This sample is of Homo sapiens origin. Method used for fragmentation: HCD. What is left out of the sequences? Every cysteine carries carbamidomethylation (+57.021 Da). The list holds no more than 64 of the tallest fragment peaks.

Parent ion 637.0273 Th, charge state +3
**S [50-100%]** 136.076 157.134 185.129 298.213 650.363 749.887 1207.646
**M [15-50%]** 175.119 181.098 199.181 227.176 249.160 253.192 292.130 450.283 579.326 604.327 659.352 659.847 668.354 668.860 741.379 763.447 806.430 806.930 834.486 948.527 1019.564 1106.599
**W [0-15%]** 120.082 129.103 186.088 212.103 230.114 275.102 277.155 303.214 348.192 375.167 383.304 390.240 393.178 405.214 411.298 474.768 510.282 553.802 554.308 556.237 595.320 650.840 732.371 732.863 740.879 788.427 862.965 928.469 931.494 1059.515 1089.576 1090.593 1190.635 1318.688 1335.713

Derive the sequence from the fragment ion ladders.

Since the precursor at m/z 637.0273 has charge 3+, its neutral mass is 1908.060 Da.

For the y series, read from the C-terminus and start from water plus a proton (19.018):
y1 175.119: +156.101 = R
y2 303.214: +128.095 = K
y3 450.283: +147.069 = F
y4 579.326: +129.043 = E
y5 650.363: +71.037 = A
y6 763.447: +113.084 = L/I
y7 834.486: +71.039 = A
y8 948.527: +114.041 = N
y9 1019.564: +71.037 = A
y10 1106.599: +87.035 = S
y11 1207.646: +101.047 = T
y12 1335.713: +128.067 = Q
What is left from the last y ion to MH+: 573.35 = a gap (residues unknown)

b series, N-terminal end first, starting from the mass of a proton (1.007):
b2 185.129: +184.122 = tentatively A + L/I, order unknown
b3 298.213: +113.084 = L/I
b4 411.298: +113.085 = L/I

Between the cleavages of b 411.298 and y 1335.713, by the precursor mass: 163.06 = Y

Result: (184.122 Da)LLYQTSANALAEFKR, incomplete where a mass is shown. L = Leu or Ile.

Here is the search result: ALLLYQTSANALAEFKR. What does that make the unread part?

AL accounts for the 184.122 gap (calc. 184.121).
Whole peptide: calculated 1908.047 Da, measured 1908.060.

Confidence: 99%
Peak identities: {"120.082": "F immonium", "136.076": "Y immonium", "157.134": "a(2)", "175.119": "y(1)", "185.129": "b(2)", "186.088": "int AN", "199.181": "int LL-CO", "212.103": "int QT-H2O", "227.176": "int LL", "230.114": "int QT", "249.160": "int LY-CO", "277.155": "int LY", "292.130": "int YQ", "298.213": "b(3)", "303.214": "y(2)", "375.167": "int YQT-H2O", "383.304": "a(4)", "390.240": "int LLY", "393.178": "int YQT", "405.214": "int LYQ", "411.298": "b(4)", "450.283": "y(3)", "474.768": "y(8)²⁺", "510.282": "y(9)²⁺", "553.802": "y(10)²⁺", "554.308": "y(10)²⁺ M+1", "579.326": "y(4)", "595.320": "y(11)-H2O²⁺", "604.327": "y(11)²⁺", "650.363": "y(5)", "659.352": "y(12)-H2O²⁺", "659.847": "y(12)-NH3²⁺", "668.354": "y(12)²⁺", "668.860": "y(12)²⁺ M+1", "740.879": "y(13)-H2O²⁺", "741.379": "y(13)-NH3²⁺", "749.887": "y(13)²⁺", "763.447": "y(6)", "806.430": "y(14)²⁺", "806.930": "y(14)²⁺ M+1", "834.486": "y(7)", "862.965": "y(15)²⁺", "931.494": "y(8)-NH3", "948.527": "y(8)", "1019.564": "y(9)", "1089.576": "y(10)-NH3", "1106.599": "y(10)", "1207.646": "y(11)", "1318.688": "y(12)-NH3", "1335.713": "y(12)"}